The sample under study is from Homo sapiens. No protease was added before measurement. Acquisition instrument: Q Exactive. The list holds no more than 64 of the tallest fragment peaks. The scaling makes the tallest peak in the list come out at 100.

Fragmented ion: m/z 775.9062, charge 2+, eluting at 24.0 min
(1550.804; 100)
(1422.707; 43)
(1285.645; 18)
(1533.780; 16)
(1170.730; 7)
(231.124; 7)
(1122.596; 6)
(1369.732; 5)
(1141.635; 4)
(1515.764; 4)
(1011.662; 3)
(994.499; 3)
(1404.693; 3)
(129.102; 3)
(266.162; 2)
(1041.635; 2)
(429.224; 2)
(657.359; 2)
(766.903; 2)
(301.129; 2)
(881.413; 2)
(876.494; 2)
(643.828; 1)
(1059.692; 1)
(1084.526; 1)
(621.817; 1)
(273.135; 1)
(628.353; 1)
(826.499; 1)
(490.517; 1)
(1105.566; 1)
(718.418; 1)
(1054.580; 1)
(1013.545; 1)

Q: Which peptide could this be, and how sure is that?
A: KHYKIRSLDNGGY [0.99]

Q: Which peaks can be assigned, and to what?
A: 881.413: y8, 994.499: y9, 1122.596: y10, 1285.645: y11, 1422.707: y12, 266.162: b2, 429.224: b3, 826.499: b6, 1141.635: b9, 628.353: b10^2+, 1369.732: b12, 1105.566: y10-17, 1404.693: y12-18, 766.903: precursor-18^2+, 1550.804: precursor